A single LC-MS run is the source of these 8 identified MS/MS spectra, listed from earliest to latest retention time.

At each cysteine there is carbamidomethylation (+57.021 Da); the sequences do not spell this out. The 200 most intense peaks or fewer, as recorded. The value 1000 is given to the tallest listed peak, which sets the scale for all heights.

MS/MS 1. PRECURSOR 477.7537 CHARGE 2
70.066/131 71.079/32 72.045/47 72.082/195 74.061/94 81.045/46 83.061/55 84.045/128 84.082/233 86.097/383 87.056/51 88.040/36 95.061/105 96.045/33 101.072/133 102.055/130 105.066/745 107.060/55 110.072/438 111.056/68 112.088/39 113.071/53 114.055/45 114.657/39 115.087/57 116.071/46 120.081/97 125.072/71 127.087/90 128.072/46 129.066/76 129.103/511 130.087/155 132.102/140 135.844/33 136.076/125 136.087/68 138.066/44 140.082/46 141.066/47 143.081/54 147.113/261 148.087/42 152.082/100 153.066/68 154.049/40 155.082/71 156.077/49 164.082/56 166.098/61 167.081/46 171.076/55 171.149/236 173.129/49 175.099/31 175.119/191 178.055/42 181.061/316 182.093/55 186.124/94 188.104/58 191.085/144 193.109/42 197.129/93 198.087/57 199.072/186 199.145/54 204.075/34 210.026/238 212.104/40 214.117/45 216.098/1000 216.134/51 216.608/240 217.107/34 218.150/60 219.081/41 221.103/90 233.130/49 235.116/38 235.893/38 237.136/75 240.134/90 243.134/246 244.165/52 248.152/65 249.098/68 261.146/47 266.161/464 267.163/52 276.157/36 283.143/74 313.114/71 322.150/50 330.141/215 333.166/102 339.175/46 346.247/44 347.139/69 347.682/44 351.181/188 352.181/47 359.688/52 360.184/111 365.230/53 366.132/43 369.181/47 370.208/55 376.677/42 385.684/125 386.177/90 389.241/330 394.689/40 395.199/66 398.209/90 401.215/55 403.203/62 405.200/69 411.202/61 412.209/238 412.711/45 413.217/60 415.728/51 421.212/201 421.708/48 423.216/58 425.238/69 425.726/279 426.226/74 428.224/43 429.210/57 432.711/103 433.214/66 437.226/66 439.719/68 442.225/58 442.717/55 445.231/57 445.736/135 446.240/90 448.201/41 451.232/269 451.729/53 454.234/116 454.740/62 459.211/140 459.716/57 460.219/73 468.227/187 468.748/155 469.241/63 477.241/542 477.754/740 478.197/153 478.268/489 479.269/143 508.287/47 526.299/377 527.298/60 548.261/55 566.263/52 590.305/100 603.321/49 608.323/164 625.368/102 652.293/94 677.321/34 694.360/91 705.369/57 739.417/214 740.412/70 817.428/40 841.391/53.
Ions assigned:
132.102,y1 +L
261.146,y2 +E
389.241,y3 +K
526.299,y4 +H
625.368,y5 +V
739.417,y6 +N
370.208,y6^2+
216.098,b2 +SQ
330.141,b3 +N
429.210,b4 +V
566.263,b5 +H
694.360,b6 +K
347.682,b6^2+
412.209,b7^2+ +E
243.134,y2-18
508.287,y4-18
425.238,y7-18^2+
425.726,y7-17^2+
198.087,b2-18
199.072,b2-17
313.114,b3-17
411.202,b4-18
548.261,b5-18
339.175,b6-17^2+
403.203,b7-18^2+
188.104,a2
401.215,a4
468.748,p-18^2+
469.241,p-17^2+
477.754,p^2+
351.181,NVH internal
365.230,VHK internal
72.082,imm V
84.045,imm E-18
84.082,imm K-17
86.097,imm L/I
87.056,imm N
101.072,imm Q
102.055,imm E
110.072,imm H
352.181,NVH internal isotope
412.711,b7^2+ isotope
426.226,y7-17^2+ isotope
527.298,y4 isotope
What it could be:
1) SQNVHKEL	99%
Calculated monoisotopic mass: 953.4930 Da; Bonds covered: 6 of 7

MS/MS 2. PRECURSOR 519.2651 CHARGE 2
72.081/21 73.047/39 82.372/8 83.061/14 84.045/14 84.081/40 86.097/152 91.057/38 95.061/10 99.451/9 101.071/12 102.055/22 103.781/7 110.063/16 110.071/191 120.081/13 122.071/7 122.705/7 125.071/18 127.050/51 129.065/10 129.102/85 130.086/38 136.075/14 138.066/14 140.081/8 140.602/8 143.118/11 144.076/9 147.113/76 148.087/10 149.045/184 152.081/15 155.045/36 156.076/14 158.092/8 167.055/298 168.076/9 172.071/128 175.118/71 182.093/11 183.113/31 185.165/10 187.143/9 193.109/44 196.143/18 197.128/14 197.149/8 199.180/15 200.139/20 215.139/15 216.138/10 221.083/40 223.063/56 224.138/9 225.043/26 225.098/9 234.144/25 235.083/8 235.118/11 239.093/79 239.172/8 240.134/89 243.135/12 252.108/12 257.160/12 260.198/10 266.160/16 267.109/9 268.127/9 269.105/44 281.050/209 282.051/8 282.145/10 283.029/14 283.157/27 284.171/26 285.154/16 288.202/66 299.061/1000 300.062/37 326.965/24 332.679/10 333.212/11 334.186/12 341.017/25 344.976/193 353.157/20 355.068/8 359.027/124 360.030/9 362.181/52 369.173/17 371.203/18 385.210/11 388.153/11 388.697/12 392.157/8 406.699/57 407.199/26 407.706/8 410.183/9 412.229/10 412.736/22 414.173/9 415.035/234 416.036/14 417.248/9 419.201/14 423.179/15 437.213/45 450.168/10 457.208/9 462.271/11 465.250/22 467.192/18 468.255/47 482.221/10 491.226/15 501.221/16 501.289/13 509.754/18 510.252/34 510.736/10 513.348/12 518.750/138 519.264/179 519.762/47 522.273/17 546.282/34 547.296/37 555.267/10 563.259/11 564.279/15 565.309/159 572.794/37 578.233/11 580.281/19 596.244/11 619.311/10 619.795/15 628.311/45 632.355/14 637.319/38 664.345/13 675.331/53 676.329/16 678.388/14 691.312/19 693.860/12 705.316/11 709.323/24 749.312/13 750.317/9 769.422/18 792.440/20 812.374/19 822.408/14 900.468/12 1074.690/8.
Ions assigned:
147.113,y1 +K
234.144,y2 +S
333.212,y3 +V
632.355,y6 +IAD
769.422,y7 +H
385.210,y7^2+
900.468,y8 +M
269.105,b2 +HM
705.316,b6
353.157,b6^2+
129.102,y1-18
130.086,y1-17
216.138,y2-18
388.153,b3-18
437.213,b8-18^2+
510.252,p-18^2+
519.264,p^2+
72.081,imm V
84.081,imm K-17
86.097,imm L/I
110.071,imm H
519.762,p^2+ isotope
What it could be:
1) HMHIADVSK	90%
Calculated monoisotopic mass: 1036.5124 Da; Bonds covered: 6 of 8
Probably mixed in: GNIETNHNLPPSHK, 3+, precursor 519.93. Ions: b2 172.071, y2 284.171, b3 285.154, y3 371.203, y4 468.255, y5 565.309, y6 678.388

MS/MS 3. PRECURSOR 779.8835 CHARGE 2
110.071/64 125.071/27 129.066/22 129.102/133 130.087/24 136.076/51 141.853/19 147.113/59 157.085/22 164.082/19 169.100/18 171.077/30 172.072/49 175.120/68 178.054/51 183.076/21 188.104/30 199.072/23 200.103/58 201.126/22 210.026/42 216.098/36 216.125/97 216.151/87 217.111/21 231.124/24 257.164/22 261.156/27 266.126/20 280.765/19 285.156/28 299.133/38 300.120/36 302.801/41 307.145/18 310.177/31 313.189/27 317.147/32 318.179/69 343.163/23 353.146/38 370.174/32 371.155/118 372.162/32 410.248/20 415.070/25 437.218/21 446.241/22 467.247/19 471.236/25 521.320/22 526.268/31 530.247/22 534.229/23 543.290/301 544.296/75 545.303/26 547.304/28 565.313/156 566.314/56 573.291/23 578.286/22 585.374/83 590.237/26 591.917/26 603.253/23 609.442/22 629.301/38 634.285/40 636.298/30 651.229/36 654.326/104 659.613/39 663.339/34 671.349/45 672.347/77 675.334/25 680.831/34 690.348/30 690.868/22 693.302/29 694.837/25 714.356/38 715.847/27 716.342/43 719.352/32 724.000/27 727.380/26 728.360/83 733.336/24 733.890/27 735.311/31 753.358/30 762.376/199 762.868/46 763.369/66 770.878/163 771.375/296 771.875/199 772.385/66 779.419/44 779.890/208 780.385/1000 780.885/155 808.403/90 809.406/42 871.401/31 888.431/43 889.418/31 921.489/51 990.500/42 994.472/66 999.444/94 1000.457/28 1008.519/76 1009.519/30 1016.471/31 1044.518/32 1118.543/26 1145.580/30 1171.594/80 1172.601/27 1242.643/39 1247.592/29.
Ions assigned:
147.113,y1 +K
261.156,y2 +N
318.179,y3 +G
446.241,y4 +Q
543.290,y5 +P
671.349,y6 +Q
808.403,y7 +H
921.489,y8 +L
1008.519,y9 +S
1171.594,y10 +Y
1242.643,y11 +A
672.347,y12^2+ +T
715.847,y13^2+ +S
216.098,b2 +QS
317.147,b3 +T
888.431,b8
1016.471,b9 +Q
129.102,y1-18
130.087,y1-17
526.268,y5-17
654.326,y6-17
990.500,y9-18
663.339,y12-18^2+
199.072,b2-17
299.133,b3-18
300.120,b3-17
370.174,b4-18
371.155,b4-17
534.229,b5-17
871.401,b8-17
999.444,b9-17
188.104,a2
770.878,p-18^2+
771.375,p-17^2+
779.890,p^2+
172.072,GN internal
201.126,SL internal
266.126,HQ internal
110.071,imm H
136.076,imm Y
372.162,b4-17 isotope
544.296,y5 isotope
545.303,y5 2nd isotope
771.875,p-17^2+ isotope
809.406,y7 isotope
1009.519,y9 isotope
1172.601,y10 isotope
What it could be:
1) QSTAYSLHQPQGNK	99%
Calculated monoisotopic mass: 1557.7536 Da; Bonds covered: 13 of 13

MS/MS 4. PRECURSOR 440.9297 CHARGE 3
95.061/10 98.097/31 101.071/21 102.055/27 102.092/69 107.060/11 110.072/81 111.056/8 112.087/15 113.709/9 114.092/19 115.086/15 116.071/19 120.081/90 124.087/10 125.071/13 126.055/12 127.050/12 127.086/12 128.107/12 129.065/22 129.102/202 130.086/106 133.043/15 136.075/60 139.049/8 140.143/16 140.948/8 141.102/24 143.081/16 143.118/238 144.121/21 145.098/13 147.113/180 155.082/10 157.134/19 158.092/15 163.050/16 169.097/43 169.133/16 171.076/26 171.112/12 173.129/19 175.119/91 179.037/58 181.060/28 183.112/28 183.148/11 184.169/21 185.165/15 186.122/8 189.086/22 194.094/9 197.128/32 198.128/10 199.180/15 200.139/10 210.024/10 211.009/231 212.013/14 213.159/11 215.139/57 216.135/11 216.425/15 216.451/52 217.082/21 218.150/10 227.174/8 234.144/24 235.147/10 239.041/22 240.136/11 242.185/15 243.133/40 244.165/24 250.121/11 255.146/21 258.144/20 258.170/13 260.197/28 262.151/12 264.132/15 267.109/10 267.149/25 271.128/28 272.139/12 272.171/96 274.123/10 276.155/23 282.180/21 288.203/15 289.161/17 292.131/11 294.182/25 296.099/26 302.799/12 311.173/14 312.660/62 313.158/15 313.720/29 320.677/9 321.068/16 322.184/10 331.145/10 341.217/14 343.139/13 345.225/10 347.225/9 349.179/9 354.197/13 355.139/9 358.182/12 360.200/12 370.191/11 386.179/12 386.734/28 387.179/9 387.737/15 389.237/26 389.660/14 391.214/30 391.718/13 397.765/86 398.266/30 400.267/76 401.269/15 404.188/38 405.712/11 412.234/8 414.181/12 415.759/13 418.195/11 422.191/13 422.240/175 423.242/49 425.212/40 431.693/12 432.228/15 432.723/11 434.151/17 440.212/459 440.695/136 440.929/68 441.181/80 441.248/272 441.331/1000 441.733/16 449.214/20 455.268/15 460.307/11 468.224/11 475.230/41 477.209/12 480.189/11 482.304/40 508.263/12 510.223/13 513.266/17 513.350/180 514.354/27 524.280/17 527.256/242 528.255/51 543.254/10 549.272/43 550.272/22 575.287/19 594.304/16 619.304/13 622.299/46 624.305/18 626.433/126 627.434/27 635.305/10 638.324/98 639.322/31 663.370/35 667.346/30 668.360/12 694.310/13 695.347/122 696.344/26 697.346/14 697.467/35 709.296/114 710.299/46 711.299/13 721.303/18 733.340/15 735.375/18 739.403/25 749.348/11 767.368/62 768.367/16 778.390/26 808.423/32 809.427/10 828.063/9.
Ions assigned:
175.119,y1 +R
272.171,y2 +P
400.267,y3 +K
513.350,y4 +L
626.433,y5 +L
313.720,y5^2+
697.467,y6 +A
397.765,y7^2+ +P
412.234,b4
527.256,b5 +D
264.132,b5^2+
624.305,b6 +P
312.660,b6^2+
695.347,b7 +A
808.423,b8 +L
158.092,y1-17
255.146,y2-17
440.929,p^3+
282.180,PAL internal
112.087,imm R-17
313.158,b6^2+ isotope
398.266,y7^2+ isotope
401.269,y3 isotope
514.354,y4 isotope
528.255,b5 isotope
627.434,y5 isotope
696.344,b7 isotope
697.346,b7 2nd isotope
809.427,b8 isotope
What it could be:
1) RPGTDPALLKPR	99%
Calculated monoisotopic mass: 1319.7674 Da; Bonds covered: 8 of 11
Probably mixed in: IENVYSR, 2+, precursor 440.73. Ions: b2 243.133, y2 262.151, y3 425.212, y4 524.280, b5 619.304, y5 638.324, y6 767.368

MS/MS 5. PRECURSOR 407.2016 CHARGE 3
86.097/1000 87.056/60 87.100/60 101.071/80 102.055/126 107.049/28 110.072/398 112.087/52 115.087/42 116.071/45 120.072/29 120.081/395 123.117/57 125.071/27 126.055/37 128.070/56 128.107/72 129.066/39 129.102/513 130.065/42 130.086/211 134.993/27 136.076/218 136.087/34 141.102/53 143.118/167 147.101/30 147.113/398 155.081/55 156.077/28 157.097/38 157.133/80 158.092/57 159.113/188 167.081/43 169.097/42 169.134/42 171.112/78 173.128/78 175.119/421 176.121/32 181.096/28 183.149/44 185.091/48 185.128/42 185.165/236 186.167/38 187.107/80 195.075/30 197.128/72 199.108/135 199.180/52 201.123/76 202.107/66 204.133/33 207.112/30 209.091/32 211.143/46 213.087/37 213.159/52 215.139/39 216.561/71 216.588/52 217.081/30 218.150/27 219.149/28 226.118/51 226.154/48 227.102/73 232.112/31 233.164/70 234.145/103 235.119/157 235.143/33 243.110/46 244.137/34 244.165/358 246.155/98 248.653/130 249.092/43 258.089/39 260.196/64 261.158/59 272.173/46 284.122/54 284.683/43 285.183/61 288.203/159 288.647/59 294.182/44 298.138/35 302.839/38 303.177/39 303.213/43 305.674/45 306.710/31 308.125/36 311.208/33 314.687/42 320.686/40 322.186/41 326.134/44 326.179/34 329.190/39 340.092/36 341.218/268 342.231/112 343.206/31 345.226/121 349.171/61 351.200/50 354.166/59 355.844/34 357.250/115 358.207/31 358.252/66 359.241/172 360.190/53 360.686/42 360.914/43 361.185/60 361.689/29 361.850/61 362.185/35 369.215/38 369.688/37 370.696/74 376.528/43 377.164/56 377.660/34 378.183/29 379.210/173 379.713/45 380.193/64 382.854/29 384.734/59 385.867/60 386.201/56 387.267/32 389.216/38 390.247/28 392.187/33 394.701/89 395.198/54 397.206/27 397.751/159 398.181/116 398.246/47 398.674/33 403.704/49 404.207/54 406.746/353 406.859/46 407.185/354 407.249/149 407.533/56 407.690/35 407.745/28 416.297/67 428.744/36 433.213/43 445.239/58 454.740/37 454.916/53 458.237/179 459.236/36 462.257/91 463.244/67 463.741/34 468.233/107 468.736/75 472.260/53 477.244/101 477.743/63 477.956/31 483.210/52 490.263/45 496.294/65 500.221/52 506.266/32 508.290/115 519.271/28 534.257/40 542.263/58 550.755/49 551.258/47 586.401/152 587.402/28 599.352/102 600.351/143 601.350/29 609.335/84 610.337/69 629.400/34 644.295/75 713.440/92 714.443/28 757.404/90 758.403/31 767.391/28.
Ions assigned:
175.119,y1 +R
288.203,y2 +I
359.241,y3 +A
496.294,y4 +H
248.653,y4^2+
305.674,y5^2+ +N
757.404,y6 +F
379.210,y6^2+
428.744,y7^2+ +V
472.260,y8^2+ +S
158.092,y1-17
370.696,y6-17^2+
213.087,b2-64
249.092,a2
385.867,p-64^3+
322.186,HAI internal
361.185,VFN internal
86.097,imm L/I
87.056,imm N
102.055,imm E
110.072,imm H
112.087,imm R-17
120.081,imm F
87.100,imm L/I isotope
176.121,y1 isotope
379.713,y6^2+ isotope
386.201,p-64^3+ isotope
758.403,y6 isotope
What it could be:
1) M(+15.99)ESVFNHAIR	99%
Calculated monoisotopic mass: 1218.5815 Da; Bonds covered: 8 of 9

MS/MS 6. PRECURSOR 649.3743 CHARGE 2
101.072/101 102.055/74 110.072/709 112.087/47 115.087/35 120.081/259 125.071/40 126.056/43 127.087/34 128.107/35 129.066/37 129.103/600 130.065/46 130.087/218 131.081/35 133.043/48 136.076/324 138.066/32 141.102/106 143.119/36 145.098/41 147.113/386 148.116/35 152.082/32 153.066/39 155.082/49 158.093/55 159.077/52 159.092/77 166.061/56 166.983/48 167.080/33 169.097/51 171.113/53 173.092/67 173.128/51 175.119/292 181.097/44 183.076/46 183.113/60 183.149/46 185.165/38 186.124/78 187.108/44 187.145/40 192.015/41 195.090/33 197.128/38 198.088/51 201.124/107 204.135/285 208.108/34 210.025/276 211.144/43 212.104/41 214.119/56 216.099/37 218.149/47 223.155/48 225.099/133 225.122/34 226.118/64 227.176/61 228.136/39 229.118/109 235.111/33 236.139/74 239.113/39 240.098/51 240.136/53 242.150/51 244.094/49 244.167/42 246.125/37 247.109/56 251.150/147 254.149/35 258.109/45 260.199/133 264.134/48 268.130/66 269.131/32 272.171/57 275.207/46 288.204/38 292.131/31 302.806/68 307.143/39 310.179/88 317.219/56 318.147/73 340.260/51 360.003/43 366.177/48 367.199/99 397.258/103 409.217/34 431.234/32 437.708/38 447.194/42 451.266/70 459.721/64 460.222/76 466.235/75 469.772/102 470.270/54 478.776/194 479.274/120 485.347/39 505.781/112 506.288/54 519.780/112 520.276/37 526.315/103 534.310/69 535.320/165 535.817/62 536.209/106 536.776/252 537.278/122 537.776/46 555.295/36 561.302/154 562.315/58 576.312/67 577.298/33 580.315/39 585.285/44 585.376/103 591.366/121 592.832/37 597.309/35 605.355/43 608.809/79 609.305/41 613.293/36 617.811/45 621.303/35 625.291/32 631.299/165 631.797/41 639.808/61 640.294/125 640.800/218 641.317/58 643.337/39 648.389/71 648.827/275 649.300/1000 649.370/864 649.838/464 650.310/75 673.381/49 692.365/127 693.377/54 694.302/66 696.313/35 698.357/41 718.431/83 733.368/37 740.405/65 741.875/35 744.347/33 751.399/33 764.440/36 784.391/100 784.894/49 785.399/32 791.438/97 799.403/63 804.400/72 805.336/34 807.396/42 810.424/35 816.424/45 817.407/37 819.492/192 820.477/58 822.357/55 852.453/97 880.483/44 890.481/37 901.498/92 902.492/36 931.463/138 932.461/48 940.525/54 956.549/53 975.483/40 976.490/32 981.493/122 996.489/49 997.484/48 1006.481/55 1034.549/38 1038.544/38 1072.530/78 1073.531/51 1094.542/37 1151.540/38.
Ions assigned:
147.113,y1 +K
260.199,y2 +L
397.258,y3 +H
534.310,y4 +H
605.355,y5 +A
718.431,y6 +L
819.492,y7 +T
956.549,y8 +H
478.776,y8^2+
535.320,y9^2+ +I
592.832,y10^2+ +D
229.118,b2 +LD
580.315,b5 +IHT
764.440,b7 +LA
901.498,b8 +H
1038.544,b9 +H
519.780,b9^2+
129.103,y1-18
130.087,y1-17
469.772,y8-18^2+
526.315,y9-18^2+
201.124,a2
366.177,DIH internal
110.072,imm H
148.116,y1 isotope
470.270,y8-18^2+ isotope
479.274,y8^2+ isotope
535.817,y9^2+ isotope
What it could be:
1) LDIHTLAHHLK	99%
Calculated monoisotopic mass: 1296.7303 Da; Bonds covered: 10 of 10

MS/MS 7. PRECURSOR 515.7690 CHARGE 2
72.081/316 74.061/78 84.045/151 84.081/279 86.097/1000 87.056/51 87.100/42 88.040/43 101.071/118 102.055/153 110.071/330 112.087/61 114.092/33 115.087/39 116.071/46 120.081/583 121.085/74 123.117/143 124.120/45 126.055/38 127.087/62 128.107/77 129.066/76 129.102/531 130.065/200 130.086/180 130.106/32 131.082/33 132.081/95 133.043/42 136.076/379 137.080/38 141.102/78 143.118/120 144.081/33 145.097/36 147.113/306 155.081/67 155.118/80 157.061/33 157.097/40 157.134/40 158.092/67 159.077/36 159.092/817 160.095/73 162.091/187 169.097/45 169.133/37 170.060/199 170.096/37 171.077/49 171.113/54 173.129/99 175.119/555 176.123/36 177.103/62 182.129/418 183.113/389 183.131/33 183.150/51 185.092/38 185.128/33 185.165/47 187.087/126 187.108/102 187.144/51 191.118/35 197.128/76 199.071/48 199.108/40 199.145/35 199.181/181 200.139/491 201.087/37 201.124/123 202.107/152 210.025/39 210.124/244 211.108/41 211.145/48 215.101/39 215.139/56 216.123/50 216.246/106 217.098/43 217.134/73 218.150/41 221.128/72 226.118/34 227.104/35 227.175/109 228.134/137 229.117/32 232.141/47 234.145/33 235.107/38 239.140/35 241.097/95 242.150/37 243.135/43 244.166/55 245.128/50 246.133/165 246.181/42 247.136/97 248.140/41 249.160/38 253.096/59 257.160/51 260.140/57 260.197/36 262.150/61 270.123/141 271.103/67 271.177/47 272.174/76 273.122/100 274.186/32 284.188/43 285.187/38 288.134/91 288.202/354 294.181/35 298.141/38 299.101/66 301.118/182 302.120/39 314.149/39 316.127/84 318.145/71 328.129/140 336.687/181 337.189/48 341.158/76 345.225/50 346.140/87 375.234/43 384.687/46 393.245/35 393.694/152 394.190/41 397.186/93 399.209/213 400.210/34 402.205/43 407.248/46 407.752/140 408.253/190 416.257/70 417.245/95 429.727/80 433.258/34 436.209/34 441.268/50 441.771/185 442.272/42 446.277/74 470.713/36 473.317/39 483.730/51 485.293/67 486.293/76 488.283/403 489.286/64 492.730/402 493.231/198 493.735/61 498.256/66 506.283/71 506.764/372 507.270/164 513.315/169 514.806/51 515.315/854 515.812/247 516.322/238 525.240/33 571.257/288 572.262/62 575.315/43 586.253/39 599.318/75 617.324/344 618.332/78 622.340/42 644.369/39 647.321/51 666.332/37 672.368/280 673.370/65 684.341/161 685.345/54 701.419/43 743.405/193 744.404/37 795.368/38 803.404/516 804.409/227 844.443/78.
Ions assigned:
175.119,y1 +R
262.150,y2 +S
375.234,y3 +L
446.277,y4 +A
575.315,y5 +E
672.368,y6 +P
336.687,y6^2+
743.405,y7 +A
844.443,y8 +T
288.134,b2 +WT
158.092,y1-17
245.128,y2-17
270.123,b2-18
341.158,b3-18
260.140,a2
506.764,p-18^2+
298.141,APE internal
498.256,PEALS internal
74.061,imm T
84.045,imm E-18
86.097,imm L/I
102.055,imm E
112.087,imm R-17
159.092,imm W
87.100,imm L/I isotope
160.095,imm W isotope
176.123,y1 isotope
337.189,y6^2+ isotope
507.270,p-18^2+ isotope
673.370,y6 isotope
744.404,y7 isotope
What it could be:
1) WTAPEALSR	95%
Calculated monoisotopic mass: 1029.5243 Da; Bonds covered: 8 of 8
Probably mixed in: QVWEAEIR, 2+, precursor 515.77. Ions: b2 228.134, y2 288.202, y3 417.245, y4 488.283, y5 617.324, y6 803.404

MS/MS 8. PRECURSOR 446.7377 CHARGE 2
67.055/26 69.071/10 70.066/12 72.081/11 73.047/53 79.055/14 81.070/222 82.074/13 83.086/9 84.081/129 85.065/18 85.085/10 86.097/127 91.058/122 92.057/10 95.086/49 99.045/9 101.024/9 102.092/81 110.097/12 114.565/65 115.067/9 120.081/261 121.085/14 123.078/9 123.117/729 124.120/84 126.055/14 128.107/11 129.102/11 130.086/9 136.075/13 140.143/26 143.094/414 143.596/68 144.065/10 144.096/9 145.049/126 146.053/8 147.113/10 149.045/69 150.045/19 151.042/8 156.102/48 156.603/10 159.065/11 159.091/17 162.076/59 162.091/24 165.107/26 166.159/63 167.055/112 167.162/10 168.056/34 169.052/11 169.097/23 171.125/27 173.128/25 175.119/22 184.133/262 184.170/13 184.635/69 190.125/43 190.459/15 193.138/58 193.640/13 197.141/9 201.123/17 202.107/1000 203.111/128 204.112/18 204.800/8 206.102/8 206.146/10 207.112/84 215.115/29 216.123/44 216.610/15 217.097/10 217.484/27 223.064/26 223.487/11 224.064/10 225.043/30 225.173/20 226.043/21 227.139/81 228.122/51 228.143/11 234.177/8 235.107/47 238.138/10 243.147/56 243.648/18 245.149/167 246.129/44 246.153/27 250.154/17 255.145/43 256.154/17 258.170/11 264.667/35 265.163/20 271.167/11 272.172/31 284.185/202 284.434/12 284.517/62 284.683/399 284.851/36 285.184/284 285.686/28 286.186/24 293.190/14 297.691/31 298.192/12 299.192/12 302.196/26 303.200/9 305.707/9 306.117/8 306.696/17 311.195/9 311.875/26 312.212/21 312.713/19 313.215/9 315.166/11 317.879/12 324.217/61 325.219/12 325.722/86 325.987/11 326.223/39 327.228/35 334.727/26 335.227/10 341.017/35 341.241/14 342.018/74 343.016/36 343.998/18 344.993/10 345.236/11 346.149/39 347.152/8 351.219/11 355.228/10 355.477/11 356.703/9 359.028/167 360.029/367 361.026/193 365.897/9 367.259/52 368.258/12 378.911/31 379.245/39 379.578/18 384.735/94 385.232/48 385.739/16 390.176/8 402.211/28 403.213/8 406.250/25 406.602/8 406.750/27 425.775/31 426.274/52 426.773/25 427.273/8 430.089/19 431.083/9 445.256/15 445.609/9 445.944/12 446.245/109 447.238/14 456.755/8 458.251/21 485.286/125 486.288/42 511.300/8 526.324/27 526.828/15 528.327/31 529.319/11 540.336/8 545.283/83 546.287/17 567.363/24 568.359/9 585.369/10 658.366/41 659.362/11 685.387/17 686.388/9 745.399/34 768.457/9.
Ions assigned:
175.119,y1 +R
272.172,y2 +P
458.251,y3 +W
545.283,y4 +S
658.366,y5 +I
745.399,y6 +S
235.107,b2 +FS
255.145,y2-17
217.097,b2-18
207.112,a2
70.066,imm P
86.097,imm L/I
120.081,imm F
159.091,imm W
121.085,imm F isotope
546.287,y4 isotope
What it could be:
1) FSISWPR	90%
Calculated monoisotopic mass: 891.4603 Da; Bonds covered: 6 of 6

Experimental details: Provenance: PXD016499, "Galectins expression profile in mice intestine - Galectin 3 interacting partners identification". This one is from Mus musculus. Experimental condition: strain: C57BL/6; material: jejunum enterocytes. The sample was digested using trypsin. The spectra were recorded with HCD fragmentation.